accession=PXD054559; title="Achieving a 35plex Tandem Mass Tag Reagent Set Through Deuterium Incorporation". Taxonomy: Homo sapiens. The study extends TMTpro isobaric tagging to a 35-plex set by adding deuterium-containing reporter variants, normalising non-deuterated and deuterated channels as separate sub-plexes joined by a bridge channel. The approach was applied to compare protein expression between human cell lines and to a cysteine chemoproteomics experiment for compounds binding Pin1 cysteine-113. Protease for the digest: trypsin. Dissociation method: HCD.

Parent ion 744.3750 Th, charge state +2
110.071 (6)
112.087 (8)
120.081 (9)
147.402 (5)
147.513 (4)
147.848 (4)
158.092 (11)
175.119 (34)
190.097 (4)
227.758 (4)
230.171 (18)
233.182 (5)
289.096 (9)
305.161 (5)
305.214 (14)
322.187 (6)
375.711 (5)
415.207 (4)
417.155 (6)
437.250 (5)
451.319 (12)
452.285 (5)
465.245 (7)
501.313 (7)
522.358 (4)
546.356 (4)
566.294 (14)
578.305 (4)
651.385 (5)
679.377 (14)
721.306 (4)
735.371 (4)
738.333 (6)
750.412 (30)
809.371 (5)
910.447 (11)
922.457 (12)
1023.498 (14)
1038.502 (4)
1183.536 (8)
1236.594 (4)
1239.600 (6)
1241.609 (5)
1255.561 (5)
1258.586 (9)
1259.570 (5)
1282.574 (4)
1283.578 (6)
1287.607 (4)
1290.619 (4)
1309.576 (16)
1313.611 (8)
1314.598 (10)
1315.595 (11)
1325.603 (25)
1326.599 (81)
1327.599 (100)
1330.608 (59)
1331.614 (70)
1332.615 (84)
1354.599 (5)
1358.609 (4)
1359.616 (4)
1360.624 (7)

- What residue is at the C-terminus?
  Arginine, i.e. R.

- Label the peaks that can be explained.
  175.119  y1
322.187  y2
578.305  y4
738.333  y5
809.371  y6
922.457  y7
1023.498  y8
465.245  b1
566.294  b2
679.377  b3
750.412  b4
910.447  b5
1038.502  b6
158.092  y1-NH3
305.161  y2-NH3
721.306  y5-NH3
437.250  a1
651.385  a3
735.371  prec-H2O²⁺
417.155  internal C(+57.02)QQ
112.087  immonium R-NH3
120.081  immonium F
305.214  cleaved tag

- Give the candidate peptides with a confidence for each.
  (+304.21)-C(+57.02)TLAC(+57.02)QQFR
Match probability: 0.99
Competing matches: nothing close

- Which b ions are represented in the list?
  b1, b2, b3, b4, b5 and b6.

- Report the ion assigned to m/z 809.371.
  The peak at m/z 809.371 comes from y6, that is, the last 6 residues (ACQQFR), charge 1+.

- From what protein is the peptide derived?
  Protein XRP2 (RP2, O75695), residues 110 to 118.